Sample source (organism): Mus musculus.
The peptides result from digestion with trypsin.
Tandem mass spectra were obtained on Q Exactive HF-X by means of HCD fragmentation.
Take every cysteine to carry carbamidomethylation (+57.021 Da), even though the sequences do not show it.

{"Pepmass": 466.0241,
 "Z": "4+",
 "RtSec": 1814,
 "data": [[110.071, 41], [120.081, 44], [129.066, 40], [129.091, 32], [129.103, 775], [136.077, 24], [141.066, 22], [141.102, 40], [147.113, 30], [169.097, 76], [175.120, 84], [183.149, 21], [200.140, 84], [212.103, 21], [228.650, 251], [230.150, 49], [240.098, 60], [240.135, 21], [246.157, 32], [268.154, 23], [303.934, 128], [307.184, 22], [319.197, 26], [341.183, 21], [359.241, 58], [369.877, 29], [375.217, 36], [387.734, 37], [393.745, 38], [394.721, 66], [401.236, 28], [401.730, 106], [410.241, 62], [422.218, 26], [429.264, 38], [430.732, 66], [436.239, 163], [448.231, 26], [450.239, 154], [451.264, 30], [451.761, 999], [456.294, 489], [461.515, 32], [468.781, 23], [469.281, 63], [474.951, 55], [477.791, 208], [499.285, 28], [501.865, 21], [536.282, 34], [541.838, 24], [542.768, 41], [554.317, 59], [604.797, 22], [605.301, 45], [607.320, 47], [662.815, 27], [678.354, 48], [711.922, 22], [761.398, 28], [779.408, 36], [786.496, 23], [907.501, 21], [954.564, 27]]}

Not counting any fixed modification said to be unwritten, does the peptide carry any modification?
Yes. The peptide carries the following: cyclisation to pyroglutamate on the N-terminus.

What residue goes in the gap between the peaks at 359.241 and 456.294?
Between the peaks lies a gap of 97.053, matching proline (P), for which the residue mass is 97.053.

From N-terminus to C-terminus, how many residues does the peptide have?
18 residues.

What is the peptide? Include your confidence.
(pyro)-QQAKPAATKPATTKPLAR (prob. 0.99)

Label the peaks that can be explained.
175.120 (y1), 212.103 (a2), 228.650 (y4++), 240.098 (b2), 240.135 (int PAA), 246.157 (y2), 341.183 (int PAAT), 359.241 (y3), 393.745 (y7++), 429.264 (y8++), 456.294 (y4), 461.515 (precursor-H2O++++), 468.781 (y9-H2O++), 469.281 (y9-NH3++), 474.951 (y14+++), 477.791 (y9++), 499.285 (int PATTK), 536.282 (b5), 541.838 (y10++), 607.320 (b6), 678.354 (b7), 711.922 (y14++), 761.398 (b8-H2O), 779.408 (b8), 907.501 (b9)

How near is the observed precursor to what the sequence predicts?
The m/z should be 466.0218 in theory, so the error is +4.9 ppm.

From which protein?
Collagen alpha-3(VI) chain (Col6a3, E9PWQ3), residues 3089 to 3106.